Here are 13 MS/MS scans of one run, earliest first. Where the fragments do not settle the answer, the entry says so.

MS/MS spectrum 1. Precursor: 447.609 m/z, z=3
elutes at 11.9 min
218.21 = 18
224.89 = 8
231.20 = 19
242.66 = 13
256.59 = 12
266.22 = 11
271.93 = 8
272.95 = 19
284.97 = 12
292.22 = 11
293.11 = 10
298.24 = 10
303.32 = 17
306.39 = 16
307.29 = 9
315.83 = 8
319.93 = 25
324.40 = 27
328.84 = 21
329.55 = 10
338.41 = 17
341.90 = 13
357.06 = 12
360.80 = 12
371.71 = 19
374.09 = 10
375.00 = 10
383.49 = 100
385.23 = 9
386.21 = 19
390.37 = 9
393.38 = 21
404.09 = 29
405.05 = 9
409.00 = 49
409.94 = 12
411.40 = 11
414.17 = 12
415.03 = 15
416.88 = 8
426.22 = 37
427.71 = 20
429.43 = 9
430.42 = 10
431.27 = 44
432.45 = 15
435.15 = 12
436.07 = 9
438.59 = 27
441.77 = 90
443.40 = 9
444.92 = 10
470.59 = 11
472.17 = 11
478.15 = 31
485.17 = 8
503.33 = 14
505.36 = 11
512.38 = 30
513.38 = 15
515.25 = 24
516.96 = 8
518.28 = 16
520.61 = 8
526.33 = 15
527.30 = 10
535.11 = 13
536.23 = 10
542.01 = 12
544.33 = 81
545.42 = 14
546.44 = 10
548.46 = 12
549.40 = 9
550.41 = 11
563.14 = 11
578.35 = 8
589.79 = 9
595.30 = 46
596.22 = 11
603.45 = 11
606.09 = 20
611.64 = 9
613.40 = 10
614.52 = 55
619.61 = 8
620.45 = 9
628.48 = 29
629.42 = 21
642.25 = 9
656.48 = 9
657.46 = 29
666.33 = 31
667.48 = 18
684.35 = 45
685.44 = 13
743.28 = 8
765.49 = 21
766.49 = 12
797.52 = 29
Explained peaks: y3 = 431.27, y4 = 544.33, y5 = 657.46, y9²⁺ = 550.41, y10²⁺ = 614.52, b4 = 526.33, b5 = 613.40, b6 = 684.35, b7 or y7-H2O = 797.52, precursor-H2O³⁺ = 441.77, y3 M+1 = 432.45, y4 M+1 = 545.42, b6 M+1 = 685.44
Best candidate: LQRQSAILQKR [98%]
Elemental formula: C57H105N21O16 | Organism: Caenorhabditis elegans

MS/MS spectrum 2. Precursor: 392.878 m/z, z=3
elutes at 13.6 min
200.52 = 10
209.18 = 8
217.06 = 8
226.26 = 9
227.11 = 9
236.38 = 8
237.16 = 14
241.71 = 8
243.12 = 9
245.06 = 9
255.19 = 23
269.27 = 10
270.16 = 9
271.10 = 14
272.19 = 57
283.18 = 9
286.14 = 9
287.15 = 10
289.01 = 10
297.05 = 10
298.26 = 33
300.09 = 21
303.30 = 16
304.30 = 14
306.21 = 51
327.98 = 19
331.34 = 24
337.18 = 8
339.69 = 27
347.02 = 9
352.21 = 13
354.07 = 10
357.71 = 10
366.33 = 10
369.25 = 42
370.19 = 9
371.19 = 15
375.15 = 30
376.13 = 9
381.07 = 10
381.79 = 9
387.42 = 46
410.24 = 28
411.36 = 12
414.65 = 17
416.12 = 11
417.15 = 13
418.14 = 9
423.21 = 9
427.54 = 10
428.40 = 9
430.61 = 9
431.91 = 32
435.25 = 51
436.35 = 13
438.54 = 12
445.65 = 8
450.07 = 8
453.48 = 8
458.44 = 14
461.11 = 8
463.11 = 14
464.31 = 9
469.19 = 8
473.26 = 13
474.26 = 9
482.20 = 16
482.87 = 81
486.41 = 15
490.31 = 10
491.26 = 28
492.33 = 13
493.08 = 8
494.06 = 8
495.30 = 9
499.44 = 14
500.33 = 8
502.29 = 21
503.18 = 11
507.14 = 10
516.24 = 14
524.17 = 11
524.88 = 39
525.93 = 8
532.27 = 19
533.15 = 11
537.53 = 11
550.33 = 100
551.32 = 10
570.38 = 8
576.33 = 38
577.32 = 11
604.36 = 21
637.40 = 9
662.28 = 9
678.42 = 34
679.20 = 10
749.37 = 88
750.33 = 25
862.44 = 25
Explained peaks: y2 = 306.21, y3 = 435.25, y4 = 550.33, y5 = 678.42, y5²⁺ = 339.69, y6 = 749.37, y7 = 862.44, y7²⁺ = 431.91, y8²⁺ = 524.88, b4 = 499.44, y4 M+1 = 551.32, y6 M+1 = 750.33
Best candidate: KWLAKDEMR [98%]
Elemental formula: C52H85N15O14S | Organism: Caenorhabditis elegans

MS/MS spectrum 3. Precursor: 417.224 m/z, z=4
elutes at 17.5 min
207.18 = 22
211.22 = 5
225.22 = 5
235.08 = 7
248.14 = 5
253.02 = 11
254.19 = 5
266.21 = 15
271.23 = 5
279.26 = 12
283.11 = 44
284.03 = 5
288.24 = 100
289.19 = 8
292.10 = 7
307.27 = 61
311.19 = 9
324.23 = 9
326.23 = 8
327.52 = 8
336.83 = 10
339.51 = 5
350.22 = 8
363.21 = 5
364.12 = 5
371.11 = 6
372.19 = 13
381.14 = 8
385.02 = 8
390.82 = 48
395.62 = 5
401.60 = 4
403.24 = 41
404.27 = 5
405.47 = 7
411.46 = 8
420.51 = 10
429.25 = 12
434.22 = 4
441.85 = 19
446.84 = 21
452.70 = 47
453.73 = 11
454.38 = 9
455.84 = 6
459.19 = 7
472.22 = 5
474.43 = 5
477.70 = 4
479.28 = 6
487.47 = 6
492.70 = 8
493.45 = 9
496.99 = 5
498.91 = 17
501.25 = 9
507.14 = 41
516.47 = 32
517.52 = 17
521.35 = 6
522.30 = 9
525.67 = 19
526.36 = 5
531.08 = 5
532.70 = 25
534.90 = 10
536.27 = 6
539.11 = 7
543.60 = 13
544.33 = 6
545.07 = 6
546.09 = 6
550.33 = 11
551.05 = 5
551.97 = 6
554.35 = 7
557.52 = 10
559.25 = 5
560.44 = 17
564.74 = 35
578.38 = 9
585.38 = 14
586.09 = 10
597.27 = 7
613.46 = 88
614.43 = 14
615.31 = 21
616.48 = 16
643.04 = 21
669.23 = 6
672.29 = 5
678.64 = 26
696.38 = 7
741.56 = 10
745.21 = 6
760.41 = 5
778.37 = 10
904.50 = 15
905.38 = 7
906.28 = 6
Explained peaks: y2 = 288.24, y3 = 403.24, y4 = 516.47, y5 = 613.46, y5²⁺ = 307.27, y6 = 741.56, y7 = 904.50, y9²⁺ = 585.38, y9³⁺ = 390.82, y10²⁺ = 643.04, y11²⁺ = 678.64, y12³⁺ = 507.14, b2 = 311.19, a2 = 283.11, y7²⁺ or y11³⁺ = 452.70, y3 M+1 = 404.27, y5 M+1 = 614.43, y7 M+1 = 905.38
Best candidate: FYADHKYKPIDLR [98%]
Elemental formula: C79H116N20O20 | Organism: Caenorhabditis elegans

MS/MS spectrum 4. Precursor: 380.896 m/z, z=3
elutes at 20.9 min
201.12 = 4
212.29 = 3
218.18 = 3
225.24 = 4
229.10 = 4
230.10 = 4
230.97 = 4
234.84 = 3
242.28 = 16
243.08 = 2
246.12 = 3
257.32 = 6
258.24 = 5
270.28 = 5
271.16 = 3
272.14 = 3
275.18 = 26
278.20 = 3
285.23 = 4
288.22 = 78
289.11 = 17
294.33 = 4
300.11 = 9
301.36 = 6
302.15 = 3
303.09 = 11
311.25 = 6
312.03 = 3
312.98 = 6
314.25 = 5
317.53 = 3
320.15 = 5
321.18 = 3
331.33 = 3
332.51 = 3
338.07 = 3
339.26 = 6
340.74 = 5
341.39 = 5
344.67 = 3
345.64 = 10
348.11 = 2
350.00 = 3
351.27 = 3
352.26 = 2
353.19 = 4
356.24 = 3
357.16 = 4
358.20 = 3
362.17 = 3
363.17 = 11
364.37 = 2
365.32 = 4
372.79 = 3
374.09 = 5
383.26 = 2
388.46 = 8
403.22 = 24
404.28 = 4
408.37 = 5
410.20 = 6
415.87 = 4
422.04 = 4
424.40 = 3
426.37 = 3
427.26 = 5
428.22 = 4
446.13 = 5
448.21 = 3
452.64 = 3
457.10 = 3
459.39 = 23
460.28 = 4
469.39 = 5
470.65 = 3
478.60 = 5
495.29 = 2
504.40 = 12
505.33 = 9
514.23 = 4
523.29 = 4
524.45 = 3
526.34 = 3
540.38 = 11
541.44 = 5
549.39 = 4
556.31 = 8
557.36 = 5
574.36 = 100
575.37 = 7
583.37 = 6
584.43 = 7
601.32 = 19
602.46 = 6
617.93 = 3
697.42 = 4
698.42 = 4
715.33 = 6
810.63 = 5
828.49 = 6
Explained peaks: y2 = 288.22, y3 = 403.22, y4 = 504.40, y5 = 601.32, y6 = 715.33, y7 = 828.49, b4 = 426.37, b5 = 540.38, y3 M+1 = 404.28, b5 M+1 = 541.44, y5 M+1 = 602.46
Best candidate: ALKINPTDLR [95%]
Elemental formula: C50H89N15O15 | Organism: Caenorhabditis elegans

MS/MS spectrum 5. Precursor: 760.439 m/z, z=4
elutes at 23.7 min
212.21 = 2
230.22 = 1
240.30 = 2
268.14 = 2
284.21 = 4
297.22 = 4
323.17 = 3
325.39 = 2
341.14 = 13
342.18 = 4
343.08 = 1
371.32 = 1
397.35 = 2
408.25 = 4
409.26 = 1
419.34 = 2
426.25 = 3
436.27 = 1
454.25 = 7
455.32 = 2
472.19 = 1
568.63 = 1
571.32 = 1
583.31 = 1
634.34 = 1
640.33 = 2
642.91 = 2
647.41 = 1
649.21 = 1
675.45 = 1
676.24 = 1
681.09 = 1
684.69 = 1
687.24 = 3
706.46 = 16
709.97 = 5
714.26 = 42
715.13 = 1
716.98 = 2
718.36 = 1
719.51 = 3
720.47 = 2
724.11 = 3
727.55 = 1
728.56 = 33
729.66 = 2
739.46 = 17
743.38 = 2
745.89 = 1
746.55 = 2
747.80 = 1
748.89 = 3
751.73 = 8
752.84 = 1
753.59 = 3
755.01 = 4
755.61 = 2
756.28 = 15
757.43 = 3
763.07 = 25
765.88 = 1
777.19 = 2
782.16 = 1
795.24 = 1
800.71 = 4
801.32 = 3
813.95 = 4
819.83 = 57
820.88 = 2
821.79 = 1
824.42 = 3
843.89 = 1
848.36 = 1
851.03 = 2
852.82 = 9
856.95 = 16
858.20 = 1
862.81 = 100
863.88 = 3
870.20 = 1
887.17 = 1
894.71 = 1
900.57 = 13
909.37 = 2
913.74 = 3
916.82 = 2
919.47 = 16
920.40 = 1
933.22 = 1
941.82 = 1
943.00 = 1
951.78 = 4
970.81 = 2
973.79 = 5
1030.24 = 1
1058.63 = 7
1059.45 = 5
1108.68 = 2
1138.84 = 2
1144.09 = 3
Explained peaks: -
Best candidate: unknown

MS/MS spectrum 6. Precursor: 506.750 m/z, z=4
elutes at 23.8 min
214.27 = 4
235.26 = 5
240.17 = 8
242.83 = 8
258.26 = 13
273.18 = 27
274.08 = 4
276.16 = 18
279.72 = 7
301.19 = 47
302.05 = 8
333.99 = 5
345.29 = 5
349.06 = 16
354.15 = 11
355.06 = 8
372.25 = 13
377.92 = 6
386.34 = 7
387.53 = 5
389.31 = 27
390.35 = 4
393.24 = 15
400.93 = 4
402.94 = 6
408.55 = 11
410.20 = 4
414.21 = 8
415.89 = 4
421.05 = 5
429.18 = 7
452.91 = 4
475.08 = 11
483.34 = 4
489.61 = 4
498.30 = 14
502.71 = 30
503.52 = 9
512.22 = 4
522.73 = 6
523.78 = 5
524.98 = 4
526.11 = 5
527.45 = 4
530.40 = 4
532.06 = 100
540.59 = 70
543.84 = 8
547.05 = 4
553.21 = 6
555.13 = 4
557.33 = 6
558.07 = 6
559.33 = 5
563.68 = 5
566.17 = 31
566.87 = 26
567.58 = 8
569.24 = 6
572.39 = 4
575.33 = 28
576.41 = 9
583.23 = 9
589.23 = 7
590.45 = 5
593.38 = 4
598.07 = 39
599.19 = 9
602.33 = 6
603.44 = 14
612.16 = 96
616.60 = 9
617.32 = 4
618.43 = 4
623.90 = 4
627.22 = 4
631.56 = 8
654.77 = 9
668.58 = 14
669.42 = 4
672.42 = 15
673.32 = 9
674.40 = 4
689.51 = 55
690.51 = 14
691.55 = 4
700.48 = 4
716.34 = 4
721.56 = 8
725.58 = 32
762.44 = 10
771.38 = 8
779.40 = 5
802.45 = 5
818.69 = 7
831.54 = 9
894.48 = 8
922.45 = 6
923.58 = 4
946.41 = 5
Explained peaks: y2 = 276.16, y3 = 389.31, y4 = 575.33, y5 = 689.51, y6 = 802.45, b2 = 301.19, b3 = 372.25, b4 = 429.18, b7²⁺ = 393.24, b8²⁺ = 475.08, b9²⁺ = 532.06, b10²⁺ = 612.16, b10³⁺ = 408.55, b11²⁺ = 668.58, b12²⁺ = 725.58, y4-H2O = 557.33, y5-NH3 = 672.42, a2 = 273.18, y3 M+1 = 390.35, y4 M+1 = 576.41, y5 M+1 = 690.51
Best candidate: HYAGTVRYNC[Carbamidomethyl]LNWLEK [99%]
Elemental formula: C91H134N26O25S

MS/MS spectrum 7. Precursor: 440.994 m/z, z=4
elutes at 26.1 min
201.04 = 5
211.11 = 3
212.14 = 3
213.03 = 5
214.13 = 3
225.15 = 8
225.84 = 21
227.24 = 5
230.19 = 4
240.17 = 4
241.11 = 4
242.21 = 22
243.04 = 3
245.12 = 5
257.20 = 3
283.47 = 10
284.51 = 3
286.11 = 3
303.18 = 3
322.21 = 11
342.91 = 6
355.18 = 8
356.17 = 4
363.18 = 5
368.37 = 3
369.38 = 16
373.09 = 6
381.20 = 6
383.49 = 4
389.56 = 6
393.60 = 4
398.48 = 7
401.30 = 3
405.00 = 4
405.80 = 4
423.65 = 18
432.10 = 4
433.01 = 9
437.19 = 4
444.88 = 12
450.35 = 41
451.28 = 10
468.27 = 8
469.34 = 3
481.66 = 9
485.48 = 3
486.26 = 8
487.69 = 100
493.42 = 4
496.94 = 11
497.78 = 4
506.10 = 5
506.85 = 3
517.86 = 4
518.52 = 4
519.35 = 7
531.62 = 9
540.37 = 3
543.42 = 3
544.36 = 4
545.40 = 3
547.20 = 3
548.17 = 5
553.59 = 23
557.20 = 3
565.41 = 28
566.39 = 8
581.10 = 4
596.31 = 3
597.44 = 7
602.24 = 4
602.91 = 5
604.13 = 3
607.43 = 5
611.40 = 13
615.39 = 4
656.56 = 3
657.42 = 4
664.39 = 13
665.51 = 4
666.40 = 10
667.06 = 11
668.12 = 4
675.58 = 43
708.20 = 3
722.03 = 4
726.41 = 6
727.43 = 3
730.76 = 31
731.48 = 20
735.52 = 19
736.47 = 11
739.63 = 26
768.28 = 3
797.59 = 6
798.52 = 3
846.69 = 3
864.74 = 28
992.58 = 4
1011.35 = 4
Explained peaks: y3 = 450.35, y3²⁺ = 225.84, y4 = 565.41, y5 = 664.39, y6 = 735.52, y7²⁺ = 433.01, y8 = 992.58, y8²⁺ = 496.94, y9²⁺ = 553.59, y9³⁺ = 369.38, y11²⁺ = 675.58, y12²⁺ = 739.63, y11-H2O²⁺ = 666.40, y3 M+1 = 451.28, y4 M+1 = 566.39, y5 M+1 = 665.51, y6 M+1 = 736.47
Best candidate: GLIQEDLKEAVDFRK [95%]
Elemental formula: C78H129N21O25 | Organism: Caenorhabditis elegans

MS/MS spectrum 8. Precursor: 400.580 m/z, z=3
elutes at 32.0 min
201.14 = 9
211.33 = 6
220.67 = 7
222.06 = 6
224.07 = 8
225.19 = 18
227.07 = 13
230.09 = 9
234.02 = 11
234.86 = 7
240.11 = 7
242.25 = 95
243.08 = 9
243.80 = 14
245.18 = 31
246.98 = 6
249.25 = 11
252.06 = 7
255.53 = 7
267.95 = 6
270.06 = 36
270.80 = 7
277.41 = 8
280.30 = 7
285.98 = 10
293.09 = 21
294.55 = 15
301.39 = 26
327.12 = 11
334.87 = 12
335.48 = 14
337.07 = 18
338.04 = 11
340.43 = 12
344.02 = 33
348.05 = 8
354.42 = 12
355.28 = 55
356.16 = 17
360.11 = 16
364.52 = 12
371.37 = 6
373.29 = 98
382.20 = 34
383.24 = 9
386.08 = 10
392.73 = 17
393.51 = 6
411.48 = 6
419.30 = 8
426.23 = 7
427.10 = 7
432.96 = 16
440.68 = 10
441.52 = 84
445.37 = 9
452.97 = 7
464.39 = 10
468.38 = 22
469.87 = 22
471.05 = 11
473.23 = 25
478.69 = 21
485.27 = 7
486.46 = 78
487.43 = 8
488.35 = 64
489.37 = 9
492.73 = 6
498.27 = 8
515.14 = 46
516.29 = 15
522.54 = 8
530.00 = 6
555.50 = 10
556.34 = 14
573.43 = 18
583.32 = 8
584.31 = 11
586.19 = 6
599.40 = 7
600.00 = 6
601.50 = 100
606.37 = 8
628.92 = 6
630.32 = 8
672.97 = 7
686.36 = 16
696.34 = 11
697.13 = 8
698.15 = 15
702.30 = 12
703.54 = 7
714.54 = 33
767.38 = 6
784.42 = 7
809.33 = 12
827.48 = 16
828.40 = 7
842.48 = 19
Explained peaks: y2 = 245.18, y4 = 486.46, y6 = 714.54, b2 = 242.25, b3 = 371.37, b7 = 842.48, b2-NH3 = 225.19, b4²⁺ or y4²⁺ = 243.80, y4-H2O or b4-H2O = 468.38, y4 M+1 = 487.43
Best candidate: IKEDVEKLLI [55%]

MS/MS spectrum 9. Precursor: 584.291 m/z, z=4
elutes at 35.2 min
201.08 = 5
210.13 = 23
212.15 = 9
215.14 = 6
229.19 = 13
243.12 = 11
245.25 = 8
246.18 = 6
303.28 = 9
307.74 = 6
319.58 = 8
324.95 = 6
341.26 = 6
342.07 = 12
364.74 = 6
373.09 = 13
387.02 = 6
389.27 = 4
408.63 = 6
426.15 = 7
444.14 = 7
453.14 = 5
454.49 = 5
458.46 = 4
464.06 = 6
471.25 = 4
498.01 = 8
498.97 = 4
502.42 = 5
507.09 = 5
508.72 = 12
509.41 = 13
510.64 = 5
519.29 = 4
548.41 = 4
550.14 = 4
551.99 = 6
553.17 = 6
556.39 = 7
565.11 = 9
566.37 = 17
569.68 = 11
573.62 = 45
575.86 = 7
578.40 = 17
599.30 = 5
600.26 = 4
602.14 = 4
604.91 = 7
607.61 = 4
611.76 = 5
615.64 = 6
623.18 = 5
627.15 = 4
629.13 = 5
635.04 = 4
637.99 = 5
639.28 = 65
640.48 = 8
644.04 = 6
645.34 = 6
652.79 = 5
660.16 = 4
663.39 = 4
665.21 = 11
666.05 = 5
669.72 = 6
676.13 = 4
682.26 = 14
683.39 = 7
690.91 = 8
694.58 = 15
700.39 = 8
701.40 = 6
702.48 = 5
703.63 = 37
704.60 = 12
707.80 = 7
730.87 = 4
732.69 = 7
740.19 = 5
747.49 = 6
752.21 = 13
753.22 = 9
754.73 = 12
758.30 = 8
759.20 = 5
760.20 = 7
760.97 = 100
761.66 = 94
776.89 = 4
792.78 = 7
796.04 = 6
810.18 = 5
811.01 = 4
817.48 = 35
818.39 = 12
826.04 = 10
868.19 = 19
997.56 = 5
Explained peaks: -
Best candidate: unidentified

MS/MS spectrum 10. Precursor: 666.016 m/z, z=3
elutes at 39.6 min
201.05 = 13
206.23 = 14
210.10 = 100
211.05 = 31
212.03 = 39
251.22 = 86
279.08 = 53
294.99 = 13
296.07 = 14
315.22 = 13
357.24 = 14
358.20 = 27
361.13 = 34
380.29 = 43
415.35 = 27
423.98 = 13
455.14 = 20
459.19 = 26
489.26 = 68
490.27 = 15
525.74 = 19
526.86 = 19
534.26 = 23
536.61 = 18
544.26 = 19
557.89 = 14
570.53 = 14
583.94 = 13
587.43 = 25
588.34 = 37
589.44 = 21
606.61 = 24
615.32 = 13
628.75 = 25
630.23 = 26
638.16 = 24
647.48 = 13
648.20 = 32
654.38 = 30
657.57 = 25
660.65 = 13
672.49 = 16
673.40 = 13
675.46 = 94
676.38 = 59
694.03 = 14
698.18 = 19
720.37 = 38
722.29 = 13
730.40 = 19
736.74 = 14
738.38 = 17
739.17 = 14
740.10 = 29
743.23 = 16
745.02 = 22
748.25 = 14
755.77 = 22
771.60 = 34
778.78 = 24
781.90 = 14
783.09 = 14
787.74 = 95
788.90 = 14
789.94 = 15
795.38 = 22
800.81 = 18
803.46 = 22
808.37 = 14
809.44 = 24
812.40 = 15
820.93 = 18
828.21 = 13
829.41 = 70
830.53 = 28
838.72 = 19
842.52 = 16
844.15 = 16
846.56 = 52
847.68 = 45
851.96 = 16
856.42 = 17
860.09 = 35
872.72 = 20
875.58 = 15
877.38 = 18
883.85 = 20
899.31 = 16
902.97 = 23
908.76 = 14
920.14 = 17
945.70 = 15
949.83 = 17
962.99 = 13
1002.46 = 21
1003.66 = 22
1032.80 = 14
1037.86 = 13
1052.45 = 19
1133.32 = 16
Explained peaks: -
Best candidate: unknown

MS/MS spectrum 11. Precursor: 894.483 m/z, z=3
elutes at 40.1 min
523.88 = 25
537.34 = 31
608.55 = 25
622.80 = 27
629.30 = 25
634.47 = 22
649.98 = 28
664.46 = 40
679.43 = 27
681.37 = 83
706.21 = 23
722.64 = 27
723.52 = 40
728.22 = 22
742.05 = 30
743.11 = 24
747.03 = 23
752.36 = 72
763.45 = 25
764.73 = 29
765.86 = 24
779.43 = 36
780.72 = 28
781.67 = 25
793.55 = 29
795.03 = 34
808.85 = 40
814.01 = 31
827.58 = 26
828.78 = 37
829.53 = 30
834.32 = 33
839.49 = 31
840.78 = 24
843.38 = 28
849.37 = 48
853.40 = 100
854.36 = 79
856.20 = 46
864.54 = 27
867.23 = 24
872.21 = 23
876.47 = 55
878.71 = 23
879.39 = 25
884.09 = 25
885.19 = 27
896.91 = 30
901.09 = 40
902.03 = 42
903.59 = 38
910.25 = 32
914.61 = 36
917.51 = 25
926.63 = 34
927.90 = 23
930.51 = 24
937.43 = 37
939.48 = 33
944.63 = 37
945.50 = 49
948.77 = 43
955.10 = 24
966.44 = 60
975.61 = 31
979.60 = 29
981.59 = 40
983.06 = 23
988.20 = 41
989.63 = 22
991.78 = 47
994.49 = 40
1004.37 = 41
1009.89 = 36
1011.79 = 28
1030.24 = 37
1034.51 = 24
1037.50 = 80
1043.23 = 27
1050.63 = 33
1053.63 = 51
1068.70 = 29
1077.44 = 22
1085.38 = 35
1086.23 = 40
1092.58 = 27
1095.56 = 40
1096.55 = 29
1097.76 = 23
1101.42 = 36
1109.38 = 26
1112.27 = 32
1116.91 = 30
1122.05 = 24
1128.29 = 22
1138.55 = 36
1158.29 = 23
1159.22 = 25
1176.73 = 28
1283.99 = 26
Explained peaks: y5 = 537.34, y7 = 681.37, y8 = 752.36, y9 = 853.40, y11 = 1037.50, y12 = 1138.55, y17²⁺ = 902.03, y21²⁺ = 1101.42, y22²⁺ = 1158.29, b7 = 664.46, b22²⁺ = 1116.91, b10-H2O = 989.63, a10 = 979.60, y10 or y18²⁺ = 966.44
Best candidate: VAPVILASQKQFNFTAITAGSSAFGR [90%]
Elemental formula: C122H193N33O35 | Organism: Caenorhabditis elegans

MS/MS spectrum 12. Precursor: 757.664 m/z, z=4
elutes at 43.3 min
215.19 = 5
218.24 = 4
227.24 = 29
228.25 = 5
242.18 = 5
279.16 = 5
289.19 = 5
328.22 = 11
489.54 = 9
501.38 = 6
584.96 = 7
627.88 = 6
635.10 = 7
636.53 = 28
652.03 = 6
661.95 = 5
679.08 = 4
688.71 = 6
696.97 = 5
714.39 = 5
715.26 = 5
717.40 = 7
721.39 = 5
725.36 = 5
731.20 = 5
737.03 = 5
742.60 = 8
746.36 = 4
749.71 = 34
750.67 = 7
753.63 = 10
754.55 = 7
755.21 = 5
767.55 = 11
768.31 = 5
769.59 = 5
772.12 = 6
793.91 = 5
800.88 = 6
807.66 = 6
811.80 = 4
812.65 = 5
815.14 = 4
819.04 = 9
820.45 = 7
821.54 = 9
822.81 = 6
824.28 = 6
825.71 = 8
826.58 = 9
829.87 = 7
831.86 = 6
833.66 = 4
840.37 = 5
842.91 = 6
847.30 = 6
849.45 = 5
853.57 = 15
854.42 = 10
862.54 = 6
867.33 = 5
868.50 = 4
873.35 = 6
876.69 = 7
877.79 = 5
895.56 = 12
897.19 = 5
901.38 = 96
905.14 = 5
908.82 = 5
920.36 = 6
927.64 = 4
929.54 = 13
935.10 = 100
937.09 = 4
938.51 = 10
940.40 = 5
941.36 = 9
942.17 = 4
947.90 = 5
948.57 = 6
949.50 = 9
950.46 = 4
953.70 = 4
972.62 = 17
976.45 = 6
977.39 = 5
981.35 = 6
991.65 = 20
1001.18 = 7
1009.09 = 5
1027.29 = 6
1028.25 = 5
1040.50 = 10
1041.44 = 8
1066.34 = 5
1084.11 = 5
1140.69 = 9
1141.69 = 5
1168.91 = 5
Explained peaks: y2 = 218.24, y5 = 489.54, y6 = 636.53, y7 = 749.71, y9 = 949.50, y14²⁺ = 767.55, y27³⁺ = 972.62, b2 = 227.24, b3 = 328.22, b7 = 825.71, b9 = 953.70, b19²⁺ = 1040.50, precursor-H2O⁴⁺ = 753.63, y7 M+1 = 750.67, y9 M+1 = 950.46
Best candidate: LLTPMIRGADGQLKPATWEEALFTVAAK [95%]
Elemental formula: C138H223N35O39S | Organism: Caenorhabditis elegans

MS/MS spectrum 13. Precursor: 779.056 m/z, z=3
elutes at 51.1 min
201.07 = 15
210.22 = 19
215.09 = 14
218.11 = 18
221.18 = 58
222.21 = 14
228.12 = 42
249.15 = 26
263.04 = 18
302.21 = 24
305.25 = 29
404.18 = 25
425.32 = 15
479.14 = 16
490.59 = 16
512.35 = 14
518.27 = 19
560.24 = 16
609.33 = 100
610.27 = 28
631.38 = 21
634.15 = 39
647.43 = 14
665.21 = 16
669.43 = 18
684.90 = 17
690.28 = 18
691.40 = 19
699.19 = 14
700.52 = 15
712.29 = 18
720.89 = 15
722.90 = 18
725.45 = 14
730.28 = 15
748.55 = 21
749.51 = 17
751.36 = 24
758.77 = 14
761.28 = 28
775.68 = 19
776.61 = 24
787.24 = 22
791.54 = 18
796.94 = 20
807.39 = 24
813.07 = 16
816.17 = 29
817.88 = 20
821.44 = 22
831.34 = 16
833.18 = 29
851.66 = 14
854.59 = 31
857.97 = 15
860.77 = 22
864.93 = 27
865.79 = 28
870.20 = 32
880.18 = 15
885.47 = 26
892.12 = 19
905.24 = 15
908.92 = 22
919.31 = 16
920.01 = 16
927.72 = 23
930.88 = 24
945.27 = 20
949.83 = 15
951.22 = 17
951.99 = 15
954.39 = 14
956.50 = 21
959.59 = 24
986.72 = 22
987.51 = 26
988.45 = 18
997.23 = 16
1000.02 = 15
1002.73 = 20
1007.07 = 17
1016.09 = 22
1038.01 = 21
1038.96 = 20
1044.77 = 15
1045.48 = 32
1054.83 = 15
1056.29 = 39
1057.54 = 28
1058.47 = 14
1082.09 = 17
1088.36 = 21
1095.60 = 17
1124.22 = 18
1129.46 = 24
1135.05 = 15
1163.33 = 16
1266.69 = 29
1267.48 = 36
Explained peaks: y2 = 218.11, y7 = 854.59, y9 = 1056.29, y11 = 1266.69, y11²⁺ = 634.15, y17²⁺ = 986.72, b2 = 249.15, b4 = 479.14, b6 = 691.40, b14²⁺ = 821.44, b5-H2O = 560.24, a2 = 221.18
Best candidate: TFDDVLYNTPLTTC[Carbamidomethyl]YSLIAK [30%]

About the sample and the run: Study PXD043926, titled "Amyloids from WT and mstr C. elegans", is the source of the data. The sample material stems from Caenorhabditis elegans. The sample: strain: N2; genotype: wild type; material: whole worms; time: young adult; extract: amyloid enrichment (water-recovered, NaCl-precipitated insoluble fraction). The enzyme used for digestion was trypsin. The mass spectrometer used was Orbitrap Fusion Lumos, with HCD as the fragmentation method. MS2 resolution: low (0.5 m/z tolerance).